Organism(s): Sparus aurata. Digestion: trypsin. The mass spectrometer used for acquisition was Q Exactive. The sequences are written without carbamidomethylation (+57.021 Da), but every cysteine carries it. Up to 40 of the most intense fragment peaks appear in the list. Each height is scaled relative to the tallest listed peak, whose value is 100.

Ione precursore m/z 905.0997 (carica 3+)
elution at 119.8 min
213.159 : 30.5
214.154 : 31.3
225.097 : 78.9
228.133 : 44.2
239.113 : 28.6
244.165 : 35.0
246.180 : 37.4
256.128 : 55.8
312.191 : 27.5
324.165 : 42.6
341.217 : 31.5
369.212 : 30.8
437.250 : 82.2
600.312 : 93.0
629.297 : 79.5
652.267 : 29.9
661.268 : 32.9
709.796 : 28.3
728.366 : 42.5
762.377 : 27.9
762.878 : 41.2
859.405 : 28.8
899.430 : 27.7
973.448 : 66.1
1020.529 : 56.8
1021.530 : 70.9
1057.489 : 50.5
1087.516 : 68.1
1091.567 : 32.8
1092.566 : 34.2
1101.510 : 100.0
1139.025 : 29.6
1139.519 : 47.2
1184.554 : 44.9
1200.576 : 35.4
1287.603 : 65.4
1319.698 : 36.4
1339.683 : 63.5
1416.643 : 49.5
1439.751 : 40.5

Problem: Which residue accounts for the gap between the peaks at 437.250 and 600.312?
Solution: Subtraction gives 163.062, which matches the residue mass of tyrosine (Y) (163.063).

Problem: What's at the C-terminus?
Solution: Arginine, R.

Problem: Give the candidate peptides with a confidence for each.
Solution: HSVIYPTQEELESVQNMVSHTER (confident)

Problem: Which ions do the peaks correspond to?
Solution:
- 213.159: int VI
- 225.097: b2
- 228.133: int VQ
- 239.113: int HT
- 324.165: b3
- 437.250: b4
- 600.312: b5
- 629.297: y5
- 728.366: y6
- 859.405: y7
- 899.430: prec-NH3+++
- 973.448: y8
- 1057.489: y18++
- 1101.510: y9
- 1139.025: y19++
- 1139.519: y19++ iso1
- 1184.554: b10
- 1200.576: y10
- 1287.603: y11
- 1416.643: y12

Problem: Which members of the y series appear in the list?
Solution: y5, y6, y7, y8, y9, y10, y11, y12, y18 and y19.

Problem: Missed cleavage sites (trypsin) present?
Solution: Missed cleavages: none.

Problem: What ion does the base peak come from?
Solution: m/z 1101.510, ion y9, the last 9 residues (QNMVSHTER), charge 1+.